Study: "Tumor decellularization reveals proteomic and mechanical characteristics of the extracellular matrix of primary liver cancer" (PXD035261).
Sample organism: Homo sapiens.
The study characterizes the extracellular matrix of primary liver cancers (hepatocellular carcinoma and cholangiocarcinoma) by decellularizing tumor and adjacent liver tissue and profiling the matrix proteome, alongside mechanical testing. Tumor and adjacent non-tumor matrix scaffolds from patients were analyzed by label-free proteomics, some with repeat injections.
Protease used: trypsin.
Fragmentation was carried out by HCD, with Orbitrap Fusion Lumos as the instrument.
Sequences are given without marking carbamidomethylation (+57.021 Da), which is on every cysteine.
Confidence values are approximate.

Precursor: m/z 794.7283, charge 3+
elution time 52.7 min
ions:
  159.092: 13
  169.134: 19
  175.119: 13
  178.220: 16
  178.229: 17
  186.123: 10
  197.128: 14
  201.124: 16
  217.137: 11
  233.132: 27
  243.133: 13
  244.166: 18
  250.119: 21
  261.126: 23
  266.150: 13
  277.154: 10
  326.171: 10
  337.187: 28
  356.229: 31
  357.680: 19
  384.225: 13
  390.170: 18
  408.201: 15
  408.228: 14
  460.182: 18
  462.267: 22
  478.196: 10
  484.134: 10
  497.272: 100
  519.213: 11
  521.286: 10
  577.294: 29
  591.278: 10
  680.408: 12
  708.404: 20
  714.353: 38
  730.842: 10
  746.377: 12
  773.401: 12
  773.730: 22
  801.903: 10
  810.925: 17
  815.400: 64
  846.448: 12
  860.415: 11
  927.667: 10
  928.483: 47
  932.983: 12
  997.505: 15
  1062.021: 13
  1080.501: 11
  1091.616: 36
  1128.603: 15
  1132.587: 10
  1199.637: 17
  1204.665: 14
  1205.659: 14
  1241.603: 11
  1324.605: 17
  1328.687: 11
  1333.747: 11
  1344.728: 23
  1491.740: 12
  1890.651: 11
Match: M(+15.99)LEEIMKYEASILTHDSSIR
ID confidence: 99%
PTMs: oxidation on M1 | Formula: C102H168N26O35S2 | Precursor mass error: +1.0 ppm | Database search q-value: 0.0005 | From protein: Fibrinogen gamma chain (FGG, P02679) | Residues: 115-134 | Species: Homo sapiens | Neutral mass: 2381.163 Da | Order taken from the database: M1-L2, I5-K7, S17-I19
Fragment ions: {"815.400": "y7", "928.483": "y8", "714.353": "y6", "577.294": "y5", "233.132": "a2", "261.126": "b2", "462.267": "y4", "357.680": "y6^2", "390.170": "b3", "1199.637": "y11", "1128.603": "y10", "408.201": "y7^2", "197.128": "b2-64", "175.119": "y1", "746.377": "y13^2", "1491.740": "y13", "1328.687": "y12", "519.213": "b4", "326.171": "b3-64", "521.286": "y9^2", "801.903": "y14-17^2"}